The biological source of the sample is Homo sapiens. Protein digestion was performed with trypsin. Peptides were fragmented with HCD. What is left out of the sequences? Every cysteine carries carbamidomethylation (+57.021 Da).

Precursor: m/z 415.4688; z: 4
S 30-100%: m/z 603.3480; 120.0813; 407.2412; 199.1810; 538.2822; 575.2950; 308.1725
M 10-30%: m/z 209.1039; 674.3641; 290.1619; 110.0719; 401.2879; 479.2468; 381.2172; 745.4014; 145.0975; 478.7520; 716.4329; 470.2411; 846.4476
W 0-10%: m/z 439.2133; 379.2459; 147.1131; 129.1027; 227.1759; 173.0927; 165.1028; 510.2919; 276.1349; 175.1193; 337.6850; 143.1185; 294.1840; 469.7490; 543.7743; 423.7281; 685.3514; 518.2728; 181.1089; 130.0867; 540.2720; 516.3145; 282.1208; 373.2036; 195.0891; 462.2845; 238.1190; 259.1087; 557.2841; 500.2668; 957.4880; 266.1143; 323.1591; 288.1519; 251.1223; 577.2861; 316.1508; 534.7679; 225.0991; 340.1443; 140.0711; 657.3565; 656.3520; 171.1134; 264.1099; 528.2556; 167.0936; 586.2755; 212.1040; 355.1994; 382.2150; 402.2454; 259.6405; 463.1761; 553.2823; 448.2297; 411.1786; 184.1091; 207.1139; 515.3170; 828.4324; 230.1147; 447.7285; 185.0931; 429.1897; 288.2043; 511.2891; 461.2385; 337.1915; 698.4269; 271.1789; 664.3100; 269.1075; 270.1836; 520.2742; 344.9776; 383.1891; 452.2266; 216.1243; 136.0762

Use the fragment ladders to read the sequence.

With a charge of 4+, the precursor at m/z 415.4688 amounts to 1657.846 Da as a neutral molecule.

Series: y; read from: C-terminus; start: water plus a proton (19.018):
y1 147.1131: +128.0953 = K
y2 294.1840: +147.0709 = F
y3 381.2172: +87.0332 = S
y4 518.2728: +137.0556 = H
y5 575.2950: +57.0222 = G
y6 674.3641: +99.0691 = V
y7 745.4014: +71.0373 = A
y8 846.4476: +101.0462 = T
Step from the final y ion to the whole peptide (MH+): 812.41 = an unresolved gap

The b series is read from the N-terminus and starts from a proton (1.007):
b2 209.1039: +208.0966 = a gap consistent with A + H
b3 308.1725: +99.0686 = V
b4 407.2412: +99.0687 = V
b5 538.2822: +131.0410 = M
b6 685.3514: +147.0692 = F

b 685.3514 plus y 846.4476 differs from the neutral mass plus two protons by 128.06 = Q

These steps get as far as <gap 208.0966>VVMFQTAVGHSFK, leaving the gaps open.

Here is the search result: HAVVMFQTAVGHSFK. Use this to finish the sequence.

- HA: calculated 208.096, observed 208.0966
Peptide mass: 1657.840 Da (calculated).

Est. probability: 99%
Ions assigned: 110.0719: Imm-H, 120.0813: Imm-F, 129.1027: y1-H2O, 130.0867: y1-NH3, 143.1185: AV-CO internal, 145.0975: TA-CO internal, 147.1131: y1, 167.0936: GH-CO internal, 171.1134: AV internal, 173.0927: TA internal, 181.1089: a2, 195.0891: GH internal, 209.1039: b2, 212.1040: QT-H2O internal, 225.0991: HS internal, 230.1147: QT internal, 259.6405: y4++, 264.1099: GHS-H2O internal, 270.1836: AVV internal, 276.1349: FQ internal, 282.1208: GHS internal, 288.1519: y5++, 290.1619: b3-H2O, 294.1840: y2, 308.1725: b3, 337.6850: y6++, 373.2036: y7++, 379.2459: a4, 381.2172: y3, 407.2412: b4, 423.7281: y8++, 429.1897: GHSF internal, 478.7520: y9-H2O++, 479.2468: y9-NH3++, 500.2668: y4-H2O, 518.2728: y4, 520.2742: b5-H2O, 538.2822: b5, 557.2841: y5-H2O, 575.2950: y5, 656.3520: y6-H2O, 657.3565: a6, 674.3641: y6, 685.3514: b6, 745.4014: y7, 828.4324: y8-H2O, 846.4476: y8, 957.4880: y9-NH3